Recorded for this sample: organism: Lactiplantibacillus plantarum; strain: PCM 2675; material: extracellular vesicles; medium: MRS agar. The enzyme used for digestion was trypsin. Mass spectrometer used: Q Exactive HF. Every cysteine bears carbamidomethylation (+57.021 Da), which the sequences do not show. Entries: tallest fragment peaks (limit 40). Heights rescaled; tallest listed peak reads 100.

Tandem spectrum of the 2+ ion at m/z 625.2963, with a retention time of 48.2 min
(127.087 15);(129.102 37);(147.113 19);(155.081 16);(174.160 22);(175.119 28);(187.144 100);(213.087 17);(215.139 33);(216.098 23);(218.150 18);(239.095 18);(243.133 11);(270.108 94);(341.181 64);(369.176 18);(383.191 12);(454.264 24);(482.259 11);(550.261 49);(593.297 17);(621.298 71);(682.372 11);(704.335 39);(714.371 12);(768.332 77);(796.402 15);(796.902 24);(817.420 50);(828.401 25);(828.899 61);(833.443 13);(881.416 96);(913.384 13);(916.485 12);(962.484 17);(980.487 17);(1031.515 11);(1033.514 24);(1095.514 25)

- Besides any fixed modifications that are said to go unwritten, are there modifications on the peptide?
  Yes, list oxidation on M6.

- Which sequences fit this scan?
  1. GPDVLM[Oxidation]APYDR (confidence 99%)

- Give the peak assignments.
  175.119 y1+; 550.261 y4+; 621.298 y5+; 768.332 y6+; 881.416 y7+; 980.487 y8+; 1095.514 y9+; 155.081 b2+; 270.108 b3+; 369.176 b4+; 482.259 b5+; 704.335 y6-CH4SO+; 817.420 y7-CH4SO+; 916.485 y8-CH4SO+; 962.484 y8-H2O+; 1031.515 y9-CH4SO+; 127.087 a2+; 341.181 a4+; 454.264 a5+; 593.297 p-CH4SO++; 213.087 internal-PD

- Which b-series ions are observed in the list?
  b2, b3, b4 and b5.

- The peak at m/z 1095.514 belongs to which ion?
  The peak at m/z 1095.514 comes from y9+, that is, the last 9 residues (DVLMAPYDR), charge 1+.